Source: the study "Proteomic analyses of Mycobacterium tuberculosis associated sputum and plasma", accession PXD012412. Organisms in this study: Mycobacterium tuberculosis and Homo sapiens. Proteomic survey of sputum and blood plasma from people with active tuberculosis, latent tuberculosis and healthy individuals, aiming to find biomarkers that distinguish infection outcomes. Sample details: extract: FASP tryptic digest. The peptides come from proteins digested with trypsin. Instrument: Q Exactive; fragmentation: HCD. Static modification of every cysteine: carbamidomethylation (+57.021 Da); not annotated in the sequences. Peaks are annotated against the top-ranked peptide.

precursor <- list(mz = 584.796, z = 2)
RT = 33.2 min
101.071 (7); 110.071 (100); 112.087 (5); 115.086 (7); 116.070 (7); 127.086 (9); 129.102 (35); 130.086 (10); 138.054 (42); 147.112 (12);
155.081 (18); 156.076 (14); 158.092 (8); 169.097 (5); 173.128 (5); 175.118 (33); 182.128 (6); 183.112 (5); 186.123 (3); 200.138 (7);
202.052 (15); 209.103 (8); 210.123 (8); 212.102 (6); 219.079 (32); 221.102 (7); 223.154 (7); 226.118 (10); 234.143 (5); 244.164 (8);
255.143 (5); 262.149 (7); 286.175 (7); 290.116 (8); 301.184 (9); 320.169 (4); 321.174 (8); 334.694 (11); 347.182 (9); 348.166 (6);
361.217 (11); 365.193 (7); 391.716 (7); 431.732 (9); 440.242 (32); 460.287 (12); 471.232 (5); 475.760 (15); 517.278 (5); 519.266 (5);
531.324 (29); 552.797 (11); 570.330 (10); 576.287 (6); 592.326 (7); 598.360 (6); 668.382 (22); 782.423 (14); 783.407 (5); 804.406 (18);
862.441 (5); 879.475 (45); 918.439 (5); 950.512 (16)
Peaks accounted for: {"immonium H": 110.071, "immonium R-NH3": 112.087, "b2-CH4SO": 155.081, "y1-NH3": 158.092, "AP internal": 169.097, "y1": 175.118, "HA internal": 209.103, "PN internal": 212.102, "b2": 219.079, "b3-CH4SO": 226.118, "y2": 262.149, "VVS internal": 286.175, "b3": 290.116, "y6²⁺": 334.694, "y3": 361.217, "y7²⁺": 391.716, "y8-NH3²⁺": 431.732, "y8²⁺": 440.242, "y4": 460.287, "y9²⁺": 475.760, "PNHAV internal": 519.266, "y5": 531.324, "prec-CH4SO²⁺": 552.797, "prec-NH3²⁺": 576.287, "y6": 668.382, "y7": 782.423, "y8": 879.475, "y9": 950.512}
Top candidate: AM(ox)APNHAVVSR [firm]
Chemical formula: C48H81N17O15S
Monoisotopic mass: 1167.5819 Da
Backbone bonds with an ion: 9 of 10
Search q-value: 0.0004
Protein: Lactotransferrin (LTF, P02788)
Taxon: Homo sapiens
Measured neutral mass: 1167.577 Da
Termini: one end was not made by the enzyme
Order not fixed by the main ion series: A1-M2